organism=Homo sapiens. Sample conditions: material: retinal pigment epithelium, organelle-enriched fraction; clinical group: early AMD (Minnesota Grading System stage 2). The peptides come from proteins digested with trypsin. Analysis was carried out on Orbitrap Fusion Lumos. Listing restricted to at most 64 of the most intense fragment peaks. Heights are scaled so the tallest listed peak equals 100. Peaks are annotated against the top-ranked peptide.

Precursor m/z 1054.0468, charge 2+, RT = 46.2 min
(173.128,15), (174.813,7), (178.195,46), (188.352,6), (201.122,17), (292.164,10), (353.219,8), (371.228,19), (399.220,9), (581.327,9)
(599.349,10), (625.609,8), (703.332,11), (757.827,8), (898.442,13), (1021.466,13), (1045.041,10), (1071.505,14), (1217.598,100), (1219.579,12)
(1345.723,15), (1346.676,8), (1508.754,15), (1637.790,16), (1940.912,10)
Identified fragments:
- a2+, 173.128
- b2+, 201.122
- internal-YK, 292.164
- b4-H2O+, 353.219
- b4+, 371.228
- internal-IGVE, 399.220
- b6-H2O+, 581.327
- b6+, 599.349
- y10+, 1021.466
- prec-H2O++, 1045.041
- y12+, 1217.598
- b13+, 1345.723
- y14+, 1508.754
- y15+, 1637.790
Possible sequences: {"SLIGVEYKPVSATGAEDKDK": "90%"}
Chemical formula: C92H151N23O33 | Theoretical neutral mass: 2106.0845 Da | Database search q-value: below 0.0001 | Stretches of unproven order: S1-L2, I3-G4, Y7-K8, P9-V10, S11-T13, G14-K20